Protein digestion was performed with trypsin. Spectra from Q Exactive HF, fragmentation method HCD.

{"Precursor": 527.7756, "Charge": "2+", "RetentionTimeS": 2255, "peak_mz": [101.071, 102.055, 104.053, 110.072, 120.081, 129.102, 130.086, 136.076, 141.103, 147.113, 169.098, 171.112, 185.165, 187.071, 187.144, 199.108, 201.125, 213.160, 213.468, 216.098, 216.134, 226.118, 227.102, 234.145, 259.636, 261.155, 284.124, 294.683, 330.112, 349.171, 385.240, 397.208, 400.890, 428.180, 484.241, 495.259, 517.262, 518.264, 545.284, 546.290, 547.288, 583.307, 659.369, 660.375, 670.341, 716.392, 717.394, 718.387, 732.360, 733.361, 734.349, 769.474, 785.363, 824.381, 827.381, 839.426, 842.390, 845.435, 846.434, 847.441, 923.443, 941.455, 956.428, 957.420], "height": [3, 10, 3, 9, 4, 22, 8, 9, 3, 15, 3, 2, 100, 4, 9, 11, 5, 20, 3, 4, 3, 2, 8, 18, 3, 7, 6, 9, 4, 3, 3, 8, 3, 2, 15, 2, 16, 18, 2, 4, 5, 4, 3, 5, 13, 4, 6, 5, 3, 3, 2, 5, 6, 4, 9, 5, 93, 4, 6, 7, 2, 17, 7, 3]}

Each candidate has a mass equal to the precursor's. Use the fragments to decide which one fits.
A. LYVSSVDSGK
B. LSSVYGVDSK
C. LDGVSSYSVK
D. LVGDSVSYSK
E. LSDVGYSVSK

Pick D, LVGDSVSYSK.

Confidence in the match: high, 99%
Labelled peaks: 129.102 [y1-H2O+]; 130.086 [y1-NH3+]; 136.076 [imm. Y]; 147.113 [y1+]; 185.165 [a2+]; 213.160 [b2+]; 216.134 [y2-H2O+]; 234.145 [y2+]; 397.208 [y3+]; 484.241 [y4+]; 583.307 [y5+]; 670.341 [y6+]; 785.363 [y7+]; 824.381 [y8-H2O+]; 842.390 [y8+]; 923.443 [y9-H2O+]; 941.455 [y9+]